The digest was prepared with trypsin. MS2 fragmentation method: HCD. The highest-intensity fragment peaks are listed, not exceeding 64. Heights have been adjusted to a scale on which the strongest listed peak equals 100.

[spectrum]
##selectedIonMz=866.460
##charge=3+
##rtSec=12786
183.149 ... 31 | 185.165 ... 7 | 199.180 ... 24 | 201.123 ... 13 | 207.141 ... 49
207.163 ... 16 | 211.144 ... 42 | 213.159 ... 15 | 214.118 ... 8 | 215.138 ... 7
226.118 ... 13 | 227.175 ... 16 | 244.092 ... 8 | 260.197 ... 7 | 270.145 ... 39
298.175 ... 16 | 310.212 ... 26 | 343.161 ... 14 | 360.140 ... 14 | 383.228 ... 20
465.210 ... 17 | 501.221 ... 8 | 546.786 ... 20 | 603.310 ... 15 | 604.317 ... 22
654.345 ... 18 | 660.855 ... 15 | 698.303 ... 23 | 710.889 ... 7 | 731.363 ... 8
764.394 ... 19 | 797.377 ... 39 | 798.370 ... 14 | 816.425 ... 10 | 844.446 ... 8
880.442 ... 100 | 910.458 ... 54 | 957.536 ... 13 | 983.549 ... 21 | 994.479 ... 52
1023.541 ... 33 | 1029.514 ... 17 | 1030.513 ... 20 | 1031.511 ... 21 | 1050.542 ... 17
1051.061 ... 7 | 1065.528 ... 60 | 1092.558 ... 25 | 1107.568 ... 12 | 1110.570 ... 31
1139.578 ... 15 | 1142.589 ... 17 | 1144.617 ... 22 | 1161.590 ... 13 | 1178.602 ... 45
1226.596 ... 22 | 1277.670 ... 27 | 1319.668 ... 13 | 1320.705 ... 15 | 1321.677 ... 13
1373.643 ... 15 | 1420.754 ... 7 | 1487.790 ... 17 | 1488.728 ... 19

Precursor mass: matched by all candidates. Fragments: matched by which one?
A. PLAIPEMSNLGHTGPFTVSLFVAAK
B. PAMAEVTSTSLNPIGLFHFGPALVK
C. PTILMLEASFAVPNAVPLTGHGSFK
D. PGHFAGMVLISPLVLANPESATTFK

D
Count the b and y ions that match: 1 for A, 0 for B, 0 for C and 15 for D.

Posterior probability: 99%
Annotated peaks:
internal PL-CO: 183.149
internal VL-CO: 185.165
internal LI-CO: 199.180
internal IS: 201.123
internal PL: 211.144
internal VL: 213.159
internal LI: 227.175
internal ISP: 298.175
internal PLV: 310.212
b11-H2O++: 546.786
b12++: 604.317
y6: 654.345
b13++: 660.855
b7: 698.303
b8: 797.377
y8: 880.442
b9: 910.458
y9: 994.479
b10: 1023.541
y10: 1065.528
b11-H2O: 1092.558
b11: 1110.570
y22-H2O++: 1144.617
y11-NH3: 1161.590
y11: 1178.602
y12: 1277.670
b13: 1320.705
y14: 1487.790